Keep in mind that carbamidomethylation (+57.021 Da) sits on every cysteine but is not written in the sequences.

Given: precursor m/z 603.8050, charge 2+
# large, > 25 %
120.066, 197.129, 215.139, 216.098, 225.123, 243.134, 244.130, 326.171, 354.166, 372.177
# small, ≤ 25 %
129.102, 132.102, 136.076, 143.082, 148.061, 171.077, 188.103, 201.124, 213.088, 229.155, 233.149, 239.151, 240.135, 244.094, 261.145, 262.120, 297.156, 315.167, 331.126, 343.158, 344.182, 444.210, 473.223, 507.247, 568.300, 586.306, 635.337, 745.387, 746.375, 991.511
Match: NTDIQKPDYL, 90%
Molecular formula: C53H83N13O19
Calculated mass: 1205.5928 Da
Error: +2.2 ppm
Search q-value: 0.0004
Taxon: Danio rerio
Measured neutral mass: 1205.595 Da
Cleavage: one end was not made by the enzyme
Order not shown by the fragments: N1-T2, P7-Y9
Assigned peaks:
132.102: y1+
136.076: imm. Y
188.103: a2+
216.098: b2+
331.126: b3+
444.210: b4+
507.247: y4+
635.337: y5+
745.387: y6-H2O+
746.375: y6-NH3+
991.511: y8+

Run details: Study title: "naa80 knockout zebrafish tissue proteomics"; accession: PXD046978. Material from Danio rerio was analysed. Tissue lysis in NP-40 buffer, reduction/alkylation, protein aggregation capture on magnetic beads, trypsin/LysC digestion, C18 desalting; nanoLC 50 cm C18, 195 min gradient, Orbitrap Exploris 480 DDA Top15 HCD. Proteins were proteolysed with trypsin. The spectra come from Orbitrap Exploris 480, and fragmentation was by HCD.